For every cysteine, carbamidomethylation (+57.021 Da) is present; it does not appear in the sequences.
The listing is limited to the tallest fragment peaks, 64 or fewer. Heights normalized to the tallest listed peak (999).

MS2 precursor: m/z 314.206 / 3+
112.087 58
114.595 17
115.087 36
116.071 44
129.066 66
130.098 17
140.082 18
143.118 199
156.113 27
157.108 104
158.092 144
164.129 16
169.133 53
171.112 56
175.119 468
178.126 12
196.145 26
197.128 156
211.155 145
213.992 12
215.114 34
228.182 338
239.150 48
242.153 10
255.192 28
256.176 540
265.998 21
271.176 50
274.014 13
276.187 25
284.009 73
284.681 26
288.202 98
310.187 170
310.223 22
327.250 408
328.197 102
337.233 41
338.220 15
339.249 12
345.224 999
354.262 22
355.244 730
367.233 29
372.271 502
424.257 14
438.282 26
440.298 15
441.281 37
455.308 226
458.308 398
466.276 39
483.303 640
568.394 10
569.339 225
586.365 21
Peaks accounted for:
y(1)	175.119
y(2)	288.202
y(3)	345.224
y(4)	458.308
y(5)	586.365
b(2)	256.176
b(3)	355.244
b(3)^2	178.126
b(4)	483.303
b(4)^2	242.153
y(1)-18	157.108
y(1)-17	158.092
y(2)-17	271.176
y(3)-17	328.197
y(4)-18	440.298
y(4)-17	441.281
y(5)-17	569.339
b(2)-17	239.150
b(3)-18	337.233
b(3)-17	338.220
b(4)-17	466.276
a(2)	228.182
a(3)	327.250
a(4)	455.308
int IG-28	143.118
int IG	171.112
Imm-R-17	112.087
Hits:
1. RVVQIGIR (0.99)
Elemental formula: C41H77N15O10
Monoisotopic mass: 939.5978 Da
Intensity explained: 78%

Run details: The origin of the sample is Homo sapiens. Enzyme used for proteolysis: trypsin. These are HCD spectra.